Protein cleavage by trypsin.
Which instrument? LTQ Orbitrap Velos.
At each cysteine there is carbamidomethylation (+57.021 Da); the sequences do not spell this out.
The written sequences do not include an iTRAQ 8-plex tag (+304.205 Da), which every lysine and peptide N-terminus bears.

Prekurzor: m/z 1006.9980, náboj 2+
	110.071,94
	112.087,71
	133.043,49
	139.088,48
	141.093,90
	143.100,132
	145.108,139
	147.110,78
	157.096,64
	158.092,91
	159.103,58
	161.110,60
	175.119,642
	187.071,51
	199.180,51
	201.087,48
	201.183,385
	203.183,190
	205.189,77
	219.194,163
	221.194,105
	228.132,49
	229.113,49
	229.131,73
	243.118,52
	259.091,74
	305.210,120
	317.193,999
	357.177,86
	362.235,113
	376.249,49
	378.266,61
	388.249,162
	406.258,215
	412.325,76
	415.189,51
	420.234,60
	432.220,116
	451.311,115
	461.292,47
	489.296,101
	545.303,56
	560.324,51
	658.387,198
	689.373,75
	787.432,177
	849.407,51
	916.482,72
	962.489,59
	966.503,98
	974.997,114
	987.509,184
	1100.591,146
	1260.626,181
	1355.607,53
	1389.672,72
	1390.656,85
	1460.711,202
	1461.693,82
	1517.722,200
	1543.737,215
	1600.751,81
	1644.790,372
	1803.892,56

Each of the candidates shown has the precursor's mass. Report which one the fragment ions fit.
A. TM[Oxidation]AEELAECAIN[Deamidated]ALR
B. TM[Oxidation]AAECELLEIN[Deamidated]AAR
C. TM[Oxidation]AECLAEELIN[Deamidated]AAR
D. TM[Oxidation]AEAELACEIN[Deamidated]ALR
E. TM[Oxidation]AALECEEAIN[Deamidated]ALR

Selected: C, TM[Oxidation]AECLAEELIN[Deamidated]AAR. The counts of b and y ions that match are 7 for A, 8 for B, 14 for C, 5 for D and 8 for E.

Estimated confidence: near certain
Explained peaks:
immonium R-17: 112.087
immonium C(cam): 133.043
y(1)-17: 158.092
y(1): 175.119
internal N[Deamidated]A: 187.071
internal AE: 201.087
y(2)-17: 229.131
internal EE: 259.091
tag ion: 305.210
y(3): 317.193
a(1): 378.266
b(1): 406.258
y(4)-17: 415.189
y(4): 432.220
b(2)-64: 489.296
y(5): 545.303
y(6): 658.387
b(4)-64: 689.373
y(7): 787.432
b(5)-64: 849.407
y(8): 916.482
b(6)-64: 962.489
prec-64^2: 974.997
y(9): 987.509
y(10): 1100.591
y(11): 1260.626
b(9): 1355.607
y(12): 1389.672
y(13): 1460.711
y(14)-64: 1543.737